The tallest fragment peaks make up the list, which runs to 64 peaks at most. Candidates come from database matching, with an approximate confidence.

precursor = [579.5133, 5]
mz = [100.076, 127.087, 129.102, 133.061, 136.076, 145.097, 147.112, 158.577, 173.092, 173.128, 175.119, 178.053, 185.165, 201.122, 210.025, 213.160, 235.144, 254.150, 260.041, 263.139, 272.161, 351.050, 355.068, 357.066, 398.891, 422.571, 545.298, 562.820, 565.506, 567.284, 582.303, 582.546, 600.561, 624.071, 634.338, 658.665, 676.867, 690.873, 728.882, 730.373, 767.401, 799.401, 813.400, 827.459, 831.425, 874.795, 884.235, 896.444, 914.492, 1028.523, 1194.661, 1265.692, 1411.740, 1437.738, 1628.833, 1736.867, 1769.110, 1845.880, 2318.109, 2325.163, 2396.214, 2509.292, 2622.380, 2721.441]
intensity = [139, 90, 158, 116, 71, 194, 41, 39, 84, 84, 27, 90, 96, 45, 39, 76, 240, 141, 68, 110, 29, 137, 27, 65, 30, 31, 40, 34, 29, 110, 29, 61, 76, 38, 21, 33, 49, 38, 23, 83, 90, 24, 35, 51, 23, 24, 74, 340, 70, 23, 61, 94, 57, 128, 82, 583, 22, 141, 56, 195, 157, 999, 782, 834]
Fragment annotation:
y1: 147.112
y11: 1194.661
y11+++: 398.891
y12: 1265.692
y12+++: 422.571
y13++: 690.873
y14: 1437.738
y16++: 813.400
y18: 1845.880
y19+++: 658.665
y22: 2325.163
y23: 2396.214
y23+++: 799.401
y24: 2509.292
y25: 2622.380
y25+++: 874.795
y26: 2721.441
y27++: 1411.740
b2: 173.092
b3: 272.161
b16: 1628.833
y1-H2O: 129.102
b3-H2O: 254.150
a2: 145.097
int TV-CO: 173.128
int VI-CO: 185.165
int TV: 201.122
int VI: 213.160
imm Y: 136.076
Possible identities:
* ATVILAHTIKGYGMGDAAEGKNIAHQVK - 0.99
Modifications: none
Formula: C127H209N37O38S
Precursor error: +0.7 ppm
Order not shown by the fragments: H7-I9, G11-Y12, G13-M14, A18-V27

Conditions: Organism of origin: Escherichia coli. Sample conditions: strain: chi1488 (minicell-producing); material: minicells (cell poles); extract: anti-GFP pull-down of MS2-GFP-bound RNA, on-bead tryptic digest. Digested with trypsin. Acquisition was done on Q Exactive Plus. Peaks come from MaxQuant's processed lists, in which most multiply charged fragments are given as 1+.